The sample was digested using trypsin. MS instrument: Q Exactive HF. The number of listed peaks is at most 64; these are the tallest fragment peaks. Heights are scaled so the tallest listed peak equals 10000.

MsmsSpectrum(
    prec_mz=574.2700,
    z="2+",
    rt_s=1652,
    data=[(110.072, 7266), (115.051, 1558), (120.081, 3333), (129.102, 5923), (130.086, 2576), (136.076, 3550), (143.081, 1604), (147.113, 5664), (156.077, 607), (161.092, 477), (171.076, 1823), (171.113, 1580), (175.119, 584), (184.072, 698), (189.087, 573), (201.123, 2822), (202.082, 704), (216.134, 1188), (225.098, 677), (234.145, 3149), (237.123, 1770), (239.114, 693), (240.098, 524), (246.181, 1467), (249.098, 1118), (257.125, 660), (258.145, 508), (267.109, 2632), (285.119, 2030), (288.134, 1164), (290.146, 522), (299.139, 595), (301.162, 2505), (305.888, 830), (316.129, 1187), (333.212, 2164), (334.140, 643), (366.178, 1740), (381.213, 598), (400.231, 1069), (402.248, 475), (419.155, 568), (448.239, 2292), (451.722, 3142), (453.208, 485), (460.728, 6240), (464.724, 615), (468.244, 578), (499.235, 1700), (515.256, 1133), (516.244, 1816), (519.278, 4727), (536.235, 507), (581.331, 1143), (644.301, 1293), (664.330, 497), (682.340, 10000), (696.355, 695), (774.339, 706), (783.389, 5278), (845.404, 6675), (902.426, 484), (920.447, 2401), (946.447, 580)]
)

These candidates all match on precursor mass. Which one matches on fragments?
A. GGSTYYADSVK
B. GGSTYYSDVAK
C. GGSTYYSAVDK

A
Matching the b and y ions to the spectrum gives 10 for A, 7 for B and 7 for C.

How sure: 99%
Ions assigned:
mz,ion
115.05,b2+
129.10,y1-H2O+
130.09,y1-NH3+
136.08,imm Y
147.11,y1+
184.07,b3-H2O+
202.08,b3+
246.18,y2+
285.12,b4-H2O+
333.21,y3+
448.24,y4+
464.72,y8-H2O++
519.28,y5+
664.33,y6-H2O+
682.34,y6+
845.40,y7+
946.45,y8+